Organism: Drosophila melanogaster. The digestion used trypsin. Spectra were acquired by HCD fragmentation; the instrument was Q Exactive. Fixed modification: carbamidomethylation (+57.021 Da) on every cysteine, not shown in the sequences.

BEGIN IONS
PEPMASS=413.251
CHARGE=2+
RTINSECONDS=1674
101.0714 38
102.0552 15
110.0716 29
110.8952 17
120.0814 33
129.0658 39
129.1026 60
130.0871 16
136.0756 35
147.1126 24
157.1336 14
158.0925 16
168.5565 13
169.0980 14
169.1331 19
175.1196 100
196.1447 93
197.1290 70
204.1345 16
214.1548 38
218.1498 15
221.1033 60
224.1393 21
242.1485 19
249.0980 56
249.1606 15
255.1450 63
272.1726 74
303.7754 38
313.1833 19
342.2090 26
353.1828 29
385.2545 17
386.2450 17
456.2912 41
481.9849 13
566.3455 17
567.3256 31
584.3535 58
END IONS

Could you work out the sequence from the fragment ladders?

Taking the precursor at m/z 413.251 with its charge of 2+, we get a neutral mass of 824.487 Da.

y series from the C-terminal end, starting value H2O + H+ (19.018):
y1 175.1196: +156.1018 = R
y2 272.1726: +97.0530 = P
y3 385.2545: +113.0819 = L/I
y4 456.2912: +71.0367 = A
y5 584.3535: +128.0623 = Q
Mass difference, last y ion to MH+: 241.14 = perhaps L/I + Q (order unknown)

The steps fix <gap 241.14>QALPR, where a mass stands for residues that they leave open. L is written for L/I.

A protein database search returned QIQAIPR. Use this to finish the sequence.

241.14: QI, 241.143 by calculation
The whole peptide comes to 824.487 Da, against 824.487 measured.

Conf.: very strong
Identified fragments: 101.07 [a(1)] | 158.09 [y(1)-NH3] | 175.12 [y(1)] | 214.15 [a(2)] | 224.14 [b(2)-H2O] | 242.15 [b(2)] | 255.15 [y(2)-NH3] | 272.17 [y(2)] | 342.21 [a(3)] | 353.18 [b(3)-NH3] | 385.25 [y(3)] | 456.29 [y(4)] | 567.33 [y(5)-NH3] | 584.35 [y(5)]